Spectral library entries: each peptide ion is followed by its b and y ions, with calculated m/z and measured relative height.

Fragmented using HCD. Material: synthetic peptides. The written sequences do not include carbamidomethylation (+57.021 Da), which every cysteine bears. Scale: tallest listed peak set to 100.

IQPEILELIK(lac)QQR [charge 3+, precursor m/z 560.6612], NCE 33
175.12	24	y1
242.15	24	b2
303.18	16	y2
316.18	7	y4++
372.72	8	y5++
431.24	40	y3
468.25	5	b4
581.33	15	b5
631.35	100	y4
694.41	10	b6
744.44	56	y5
823.46	17	b7
857.52	33	y6
936.54	4	b8
986.56	27	y7
1099.65	18	y8
1212.73	14	y9
1341.77	4	y10

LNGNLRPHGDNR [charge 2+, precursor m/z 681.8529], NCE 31
175.12	10	y1
228.13	5	b2
285.16	2	b3
289.16	100	y2
348.16	4	y6++
399.20	3	b4
404.19	1	y3
426.22	1	y7++
461.21	3	y4
539.78	1	y9++
568.29	1	y10++
598.27	1	y5
625.31	1	y11++
668.38	7	b6
695.32	12	y6
902.50	2	b8
959.52	1	b9
1074.54	54	b10
1078.55	1	y9
1188.59	3	b11

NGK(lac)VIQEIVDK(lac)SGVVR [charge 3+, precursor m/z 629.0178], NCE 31
172.07	2	b2
175.12	100	y1
274.19	10	y2
292.67	15	b5++
372.19	76	b3
373.26	15	y3
430.28	36	y4
471.26	70	b4
517.31	100	y5
712.40	12	b6
717.43	28	y6
832.45	83	y7
841.44	39	b7
857.49	10	y14++
931.52	85	y8
1044.60	13	y9
1053.59	2	b9

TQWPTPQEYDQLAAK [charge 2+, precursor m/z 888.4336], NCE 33
147.11	12	y1
218.15	8	y2
230.11	100	b2
289.19	8	y3
402.27	4	y4
416.19	14	b3
513.25	3	b4
530.33	9	y5
581.79	24	y10++
632.31	3	y11++
645.36	5	y6
680.84	4	y12++
773.88	14	y13++
808.42	7	y7
937.46	10	y8
968.45	2	b8
1065.52	5	y9
1162.57	45	y10
1263.62	9	y11
1360.67	55	y12
1546.75	6	y13

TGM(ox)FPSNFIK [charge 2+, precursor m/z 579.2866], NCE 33
147.11	14	y1
159.08	14	b2
260.20	7	y2
306.11	37	b3
353.20	6	y6++
407.27	6	y3
426.73	2	y7++
453.18	3	b4
500.25	1	y8++
521.31	4	y4
608.34	9	y5
705.39	100	y6
751.31	1	b7
852.46	47	y7
898.38	2	b8
999.50	3	y8
1011.46	1	b9
1056.52	2	y9

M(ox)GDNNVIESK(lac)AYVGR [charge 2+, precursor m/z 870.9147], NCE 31
175.12	58	y1
205.06	30	b2
232.14	49	y2
331.21	27	y3
426.73	3	y7++
434.13	40	b4
494.27	27	y4
565.31	31	y5
647.25	24	b6
654.35	2	y11++
711.37	3	y12++
755.35	86	b13++
760.33	5	b7
765.43	22	y6
852.46	43	y7
976.40	1	b9
981.50	98	y8
1094.58	100	y9
1176.52	3	b10
1193.65	19	y10
1247.56	7	b11
1307.70	12	y11
1410.62	1	b12
1421.74	4	y12
1536.77	4	y13

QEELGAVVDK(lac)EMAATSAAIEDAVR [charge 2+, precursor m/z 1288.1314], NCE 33
175.12	86	y1
258.11	64	b2
345.22	100	y3
387.15	73	b3
460.25	37	y4
500.24	15	b4
589.29	29	y5
628.29	38	b6
702.38	21	y6
727.36	15	b7
773.42	27	y7
844.45	33	y8
931.48	44	y9
1032.53	77	y10
1103.57	87	y11
1174.61	61	y12
1305.65	96	y13
1434.69	64	y14
1634.81	63	y15
1749.83	86	y16
1848.90	71	y17
1947.97	20	y18

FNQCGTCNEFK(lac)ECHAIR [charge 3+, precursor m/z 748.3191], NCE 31
175.12	100	y1
248.65	12	y4++
262.12	98	b2
288.20	32	y2
328.67	24	y5++
359.24	61	y3
390.18	40	b3
496.30	43	y4
607.23	6	b5
785.37	7	y6
982.35	1	b8
991.42	4	y15++

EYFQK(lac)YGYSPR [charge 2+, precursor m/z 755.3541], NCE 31
175.12	61	y1
272.17	43	y2
293.11	33	b2
359.20	37	y3
440.18	9	b3
471.74	6	y7++
522.27	17	y4
535.77	6	y8++
568.24	7	b4
579.29	78	y5
609.30	4	y9++
742.35	100	y6
768.36	4	b5
942.47	79	y7
1070.53	29	y8
1151.50	1	b8
1217.59	33	y9

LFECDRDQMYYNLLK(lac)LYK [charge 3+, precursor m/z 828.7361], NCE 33
147.11	66	y1
261.16	73	b2
310.18	95	y2
390.20	11	b3
423.26	68	y3
532.73	6	b8++
623.38	100	y4
736.46	98	y5
849.54	52	y6
910.47	13	y13++
963.59	100	y7
967.99	10	y14++
1126.65	86	y8
1289.71	38	y9
1420.75	5	y10

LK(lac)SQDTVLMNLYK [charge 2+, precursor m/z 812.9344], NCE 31
147.11	23	y1
310.18	15	y2
314.21	100	b2
391.22	1	y6++
401.24	11	b3
422.72	3	b7++
423.26	1	y3
479.27	1	b8++
491.28	1	y8++
529.30	2	b4
537.30	14	y4
644.32	6	b5
668.34	11	y5
756.39	8	y12++
781.43	21	y6
844.44	1	b7
880.50	9	y7
981.54	5	y8
1088.57	2	b9
1096.57	10	y9
1224.63	14	y10
1311.66	26	y11